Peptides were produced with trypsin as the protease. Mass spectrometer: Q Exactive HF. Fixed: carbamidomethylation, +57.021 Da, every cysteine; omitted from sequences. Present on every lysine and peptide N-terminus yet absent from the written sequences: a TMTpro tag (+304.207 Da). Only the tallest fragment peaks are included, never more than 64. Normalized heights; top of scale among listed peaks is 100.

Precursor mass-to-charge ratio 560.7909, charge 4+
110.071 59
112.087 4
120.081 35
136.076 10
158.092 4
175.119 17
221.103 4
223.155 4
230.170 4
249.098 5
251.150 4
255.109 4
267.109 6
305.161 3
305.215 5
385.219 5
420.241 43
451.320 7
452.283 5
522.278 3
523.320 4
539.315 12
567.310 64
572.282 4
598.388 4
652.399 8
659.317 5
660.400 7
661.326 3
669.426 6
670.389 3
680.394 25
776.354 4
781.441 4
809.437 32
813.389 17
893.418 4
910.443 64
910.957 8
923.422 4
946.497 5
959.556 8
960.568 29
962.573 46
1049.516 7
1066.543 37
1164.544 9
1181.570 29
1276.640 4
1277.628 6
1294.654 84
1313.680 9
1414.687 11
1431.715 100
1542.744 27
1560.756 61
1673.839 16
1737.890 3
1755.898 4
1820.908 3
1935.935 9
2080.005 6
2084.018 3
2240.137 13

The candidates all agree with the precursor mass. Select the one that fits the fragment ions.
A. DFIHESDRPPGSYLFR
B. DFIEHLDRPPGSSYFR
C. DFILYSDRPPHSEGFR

B

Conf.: 0.99
What each peak is:
  110.071 imm H
  112.087 imm R-NH3
  120.081 imm F
  136.076 imm Y
  158.092 y1-NH3
  175.119 y1
  223.155 internal HL-CO
  249.098 internal EH-H2O
  251.150 internal HL
  267.109 internal EH
  305.161 y2-NH3
  305.215 intact tag
  385.219 internal LDR
  420.241 b1
  522.278 internal HLDR
  539.315 a2
  567.310 b2
  572.282 y4
  652.399 a3
  659.317 y5
  680.394 b3
  781.441 a4
  809.437 b4
  813.389 y7
  893.418 y8-NH3
  910.443 y8
  910.957 y15^2+
  946.497 b5
  1049.516 y9-NH3
  1066.543 y9
  1164.544 y10-NH3
  1181.570 y10
  1276.640 y11-H2O
  1277.628 y11-NH3
  1294.654 y11
  1313.680 b8-NH3
  1414.687 y12-NH3
  1431.715 y12
  1542.744 y13-H2O
  1560.756 y13
  1673.839 y14
  1737.890 b13-H2O
  1755.898 b13
  1820.908 y15
  2240.137 p